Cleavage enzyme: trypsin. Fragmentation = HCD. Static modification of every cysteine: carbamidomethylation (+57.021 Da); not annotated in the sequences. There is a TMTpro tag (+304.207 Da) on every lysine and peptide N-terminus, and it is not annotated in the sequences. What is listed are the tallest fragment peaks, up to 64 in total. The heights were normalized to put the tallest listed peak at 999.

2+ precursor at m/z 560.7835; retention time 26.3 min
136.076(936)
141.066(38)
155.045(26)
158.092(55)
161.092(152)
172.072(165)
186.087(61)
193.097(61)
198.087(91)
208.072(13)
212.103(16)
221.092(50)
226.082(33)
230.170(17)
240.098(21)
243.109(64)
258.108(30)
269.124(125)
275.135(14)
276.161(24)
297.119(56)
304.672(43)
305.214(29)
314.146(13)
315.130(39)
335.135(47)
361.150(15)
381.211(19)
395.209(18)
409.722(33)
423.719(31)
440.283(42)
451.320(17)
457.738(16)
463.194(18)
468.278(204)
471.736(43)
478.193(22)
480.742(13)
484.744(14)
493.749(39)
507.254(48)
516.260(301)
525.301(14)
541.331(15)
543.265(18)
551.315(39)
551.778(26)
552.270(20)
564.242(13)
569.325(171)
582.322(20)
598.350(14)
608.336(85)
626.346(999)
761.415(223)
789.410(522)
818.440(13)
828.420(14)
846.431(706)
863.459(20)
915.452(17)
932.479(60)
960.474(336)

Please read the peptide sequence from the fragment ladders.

In neutral form, the 2+ precursor at m/z 560.7835 has a mass of 1119.552 Da.

b ladder from the N-terminus, baseline proton = 1.007:
b1 468.278: +467.271 = Y with the terminal +304.21
b2 569.325: +101.047 = T
b3 626.346: +57.021 = G
b4 789.410: +163.064 = Y
b5 846.431: +57.021 = G
b6 960.474: +114.043 = N
How far from the last b ion to MH+ minus water? 142.08 = a gap consistent with A + A

The steps fix YTGYGN[142.08 Da], where a mass stands for residues that they leave open.

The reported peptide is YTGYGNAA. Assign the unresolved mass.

The gap of 142.08 is AA, calculated 142.074.
Peptide mass: 1119.552 Da (calculated).

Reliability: near certain
Peak annotations: 136.076 immonium Y | 158.092 internal-NA-28 | 161.092 y2 | 172.072 internal-GN | 186.087 internal-NA | 193.097 internal-GY-28 | 221.092 internal-GY | 243.109 internal-GNA | 258.108 y3-17 | 275.135 y3 | 305.214 cleaved tag | 314.146 y4-18 | 315.130 y4-17 | 335.135 internal-YGN | 440.283 a1 | 468.278 b1 | 478.193 y5-17 | 541.331 a2 | 551.315 b2-18 | 551.778 p-18^2 | 552.270 p-17^2 | 569.325 b2 | 598.350 a3 | 608.336 b3-18 | 626.346 b3 | 761.415 a4 | 789.410 b4 | 818.440 a5 | 828.420 b5-18 | 846.431 b5 | 932.479 a6 | 960.474 b6